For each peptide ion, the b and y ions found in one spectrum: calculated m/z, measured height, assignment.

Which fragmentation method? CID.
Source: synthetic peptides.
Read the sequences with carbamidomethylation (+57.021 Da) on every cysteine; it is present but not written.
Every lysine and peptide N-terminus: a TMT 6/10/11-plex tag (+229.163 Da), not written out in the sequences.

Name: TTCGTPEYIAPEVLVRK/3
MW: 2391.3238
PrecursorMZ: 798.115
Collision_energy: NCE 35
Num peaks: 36
331.218 15 b1
372.768 5 y4(2+)
376.276 36 y1
422.303 49 y5(2+)
432.266 13 b2
486.824 5 y6(2+)
532.377 5 y2
535.350 59 y7(2+)
570.869 41 y8(2+)
592.296 13 b3
627.411 21 y9(2+)
631.445 5 y3
649.318 13 b4
708.942 67 y10(2+)
744.529 72 y4
750.365 90 b5
773.464 26 y11(2+)
821.990 82 y12(2+)
843.598 13 y5
847.418 3 b6
872.514 15 y13(2+)
901.025 33 y14(2+)
972.640 13 y6
976.461 59 b7
981.040 33 y15(2+)
1009.035 21 b16(2+)
1031.564 49 y16(2+)
1069.693 100 y7
1139.524 28 b8
1140.730 59 y8
1252.608 15 b9
1253.814 18 y9
1323.645 23 b10
1416.878 3 y10
1549.741 13 b12
1642.973 8 y12

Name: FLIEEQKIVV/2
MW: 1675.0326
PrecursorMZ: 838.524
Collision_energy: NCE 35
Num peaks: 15
377.239 10 b1
490.323 14 b2
603.407 12 b3
673.908 61 b7(2+)
687.497 5 y4
730.450 98 b8(2+)
732.449 13 b4
779.984 100 b9(2+)
815.555 10 y5
861.492 7 b5
944.598 8 y6
989.551 4 b6
1073.640 14 y7
1186.724 10 y8
1299.808 8 y9

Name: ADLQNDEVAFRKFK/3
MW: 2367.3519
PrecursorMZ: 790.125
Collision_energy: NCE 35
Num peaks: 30
301.207 4 b1
376.276 10 y1
416.234 27 b2
440.805 2 y3(2+)
518.855 2 y4(2+)
523.344 4 y2
529.318 5 b3
592.389 2 y5(2+)
627.908 5 y6(2+)
657.377 7 b4
677.442 39 y7(2+)
741.964 100 y8(2+)
744.886 7 b11(2+)
771.420 8 b5
799.477 3 y9(2+)
856.498 9 y10(2+)
880.602 7 y3
886.447 47 b6
920.528 9 y11(2+)
923.515 3 b12(2+)
977.070 75 y12(2+)
997.049 6 b13(2+)
1015.489 12 b7
1034.583 18 y13(2+)
1036.703 2 y4
1114.558 3 b8
1183.772 1 y5
1185.595 2 b9
1254.809 1 y6
1482.920 1 y8

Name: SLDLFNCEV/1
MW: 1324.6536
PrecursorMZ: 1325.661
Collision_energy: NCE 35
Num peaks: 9
430.286 6 b2
521.202 1 y4
545.313 91 b3
658.397 42 b4
805.466 53 b5
919.509 54 b6
1009.466 2 y8
1079.539 32 b7
1208.582 100 b8

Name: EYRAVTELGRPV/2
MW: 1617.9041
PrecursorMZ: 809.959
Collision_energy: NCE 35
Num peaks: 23
359.213 6 b1
428.262 2 y4
522.276 3 b2
539.790 6 b7(2+)
541.346 30 y5
549.325 1 y10(2+)
596.332 4 b8(2+)
624.843 6 b9(2+)
630.857 95 y11(2+)
670.388 2 y6
678.377 6 b3
702.893 100 b10(2+)
749.414 2 b4
751.420 23 b11(2+)
771.436 7 y7
848.483 3 b5
870.504 3 y8
941.541 13 y9
949.530 3 b6
1078.573 26 b7
1191.657 4 b8
1248.679 6 b9
1260.706 4 y11

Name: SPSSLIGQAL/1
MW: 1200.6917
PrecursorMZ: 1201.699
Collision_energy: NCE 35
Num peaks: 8
501.303 6 y5
588.319 21 b4
701.403 60 b5
814.487 81 b6
871.509 26 b7
885.504 28 y9
999.567 100 b8
1070.604 94 b9